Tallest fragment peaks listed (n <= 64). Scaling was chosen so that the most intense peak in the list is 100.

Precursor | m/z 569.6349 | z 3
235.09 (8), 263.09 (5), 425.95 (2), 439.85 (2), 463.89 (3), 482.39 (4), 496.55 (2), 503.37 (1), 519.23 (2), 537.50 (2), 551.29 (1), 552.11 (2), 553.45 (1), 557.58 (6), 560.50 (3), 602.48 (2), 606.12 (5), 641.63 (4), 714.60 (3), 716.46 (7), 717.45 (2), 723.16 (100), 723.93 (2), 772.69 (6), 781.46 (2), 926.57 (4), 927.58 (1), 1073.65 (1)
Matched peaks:
723.16,y12²⁺
235.09,a2
263.09,b2
606.12,y10²⁺
641.63,y11²⁺
926.57,y8
482.39,y12³⁺
463.89,y8²⁺
781.46,b6
602.48,y5
927.58,y8 13C
503.37,y4
1073.65,y9
Ranking:
* YVYAHFPINVNLEK 99%
Modified residues: none
Calculated monoisotopic mass: 1705.8828 Da
Precursor error: +0.0 ppm
Order not shown by the fragments: Y1-V2, P7-N9, N11-K14

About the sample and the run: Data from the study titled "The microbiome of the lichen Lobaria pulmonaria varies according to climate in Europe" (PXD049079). Conditions of this sample: organism: Lobaria pulmonaria; material: lichen thallus; extract: SDS-PAGE gel band tryptic digest. Digestion protease: trypsin. Peptides were fragmented with CID and the spectra were recorded on LTQ Orbitrap Elite. The fragment scans are low resolution (about ±0.5 m/z).